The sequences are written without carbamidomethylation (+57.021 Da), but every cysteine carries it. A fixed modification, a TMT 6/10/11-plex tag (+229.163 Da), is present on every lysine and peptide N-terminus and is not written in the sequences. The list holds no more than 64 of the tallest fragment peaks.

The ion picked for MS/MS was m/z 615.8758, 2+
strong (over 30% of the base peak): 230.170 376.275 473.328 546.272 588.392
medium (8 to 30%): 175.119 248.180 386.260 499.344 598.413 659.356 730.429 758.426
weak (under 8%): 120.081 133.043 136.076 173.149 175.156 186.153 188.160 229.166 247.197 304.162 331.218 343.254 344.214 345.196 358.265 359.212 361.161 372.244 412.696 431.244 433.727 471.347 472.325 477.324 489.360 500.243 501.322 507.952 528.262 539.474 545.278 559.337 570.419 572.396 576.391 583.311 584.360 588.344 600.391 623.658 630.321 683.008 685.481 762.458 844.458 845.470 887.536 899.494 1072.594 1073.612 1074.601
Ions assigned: 230.170 whole tag; 473.328 y2; 546.272 b3; 376.275 y1; 659.356 b4; 758.426 b5; 730.429 a5; 344.214 b1; 572.396 y3; 685.481 y4; 358.265 y1-H2O; 887.536 y6; 431.244 b2; 528.262 b3-H2O
Interpretation: NSDLVPK
Posterior probability: 0.99
Mods: only the fixed ones; Backbone bonds with an ion: 6 of 6; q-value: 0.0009; Organism: Homo sapiens; Residues the ladder does not order: none

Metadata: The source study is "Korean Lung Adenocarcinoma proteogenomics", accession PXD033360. In terms of species, the sample is from Homo sapiens. Protease used: trypsin. Spectra were acquired by HCD fragmentation; the instrument was Q Exactive.